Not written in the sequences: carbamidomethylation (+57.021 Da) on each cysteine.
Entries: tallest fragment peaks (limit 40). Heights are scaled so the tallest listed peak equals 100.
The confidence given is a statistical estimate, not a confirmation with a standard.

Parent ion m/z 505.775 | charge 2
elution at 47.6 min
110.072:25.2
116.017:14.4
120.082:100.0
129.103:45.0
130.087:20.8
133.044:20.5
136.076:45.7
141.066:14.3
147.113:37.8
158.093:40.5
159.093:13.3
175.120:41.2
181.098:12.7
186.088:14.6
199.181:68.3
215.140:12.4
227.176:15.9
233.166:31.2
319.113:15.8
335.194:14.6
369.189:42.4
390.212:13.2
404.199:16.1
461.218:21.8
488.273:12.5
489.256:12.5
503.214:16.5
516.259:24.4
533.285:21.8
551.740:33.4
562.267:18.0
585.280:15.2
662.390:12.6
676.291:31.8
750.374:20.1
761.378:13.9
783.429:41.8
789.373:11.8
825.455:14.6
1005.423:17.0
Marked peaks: 147.11: y1+ | 662.39: y5+ | 825.46: y6+ | 186.09: b2+ | 129.10: y1-H2O+ | 130.09: y1-NH3+ | 158.09: a2+ | 136.08: imm Y | 159.09: imm W
Candidates, best first:
1) NAYVW(+15.99)TLK (35%)
Neutral mass: 1009.535 Da

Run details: In terms of species, the sample is from Homo sapiens. Protease: trypsin. The instrument in this experiment was Q Exactive; ions were fragmented by HCD.